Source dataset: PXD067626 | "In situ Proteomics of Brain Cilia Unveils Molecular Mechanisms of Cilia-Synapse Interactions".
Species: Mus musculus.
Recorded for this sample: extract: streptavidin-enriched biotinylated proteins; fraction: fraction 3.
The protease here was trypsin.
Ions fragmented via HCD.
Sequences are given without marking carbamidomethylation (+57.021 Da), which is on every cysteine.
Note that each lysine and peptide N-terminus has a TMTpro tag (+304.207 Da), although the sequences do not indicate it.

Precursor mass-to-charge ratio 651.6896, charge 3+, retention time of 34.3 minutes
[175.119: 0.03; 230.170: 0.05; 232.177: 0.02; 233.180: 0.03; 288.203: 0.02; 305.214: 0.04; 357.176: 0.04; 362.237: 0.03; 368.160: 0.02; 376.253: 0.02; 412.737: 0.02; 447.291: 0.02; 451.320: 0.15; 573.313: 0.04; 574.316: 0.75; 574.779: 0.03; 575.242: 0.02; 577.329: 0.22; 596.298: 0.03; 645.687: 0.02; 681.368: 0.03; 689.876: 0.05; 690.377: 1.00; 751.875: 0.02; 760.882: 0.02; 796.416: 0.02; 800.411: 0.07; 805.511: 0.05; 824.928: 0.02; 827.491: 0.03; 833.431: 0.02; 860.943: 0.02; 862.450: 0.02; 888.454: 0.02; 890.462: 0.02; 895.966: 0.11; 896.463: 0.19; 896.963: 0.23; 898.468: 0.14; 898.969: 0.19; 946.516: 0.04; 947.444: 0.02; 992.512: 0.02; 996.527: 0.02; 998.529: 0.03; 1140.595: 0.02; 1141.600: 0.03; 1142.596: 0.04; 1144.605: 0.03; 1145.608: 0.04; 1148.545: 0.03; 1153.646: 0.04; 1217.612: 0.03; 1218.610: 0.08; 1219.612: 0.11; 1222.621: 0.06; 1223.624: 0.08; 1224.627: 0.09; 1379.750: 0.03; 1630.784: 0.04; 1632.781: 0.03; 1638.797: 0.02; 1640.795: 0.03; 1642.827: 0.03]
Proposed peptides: unassigned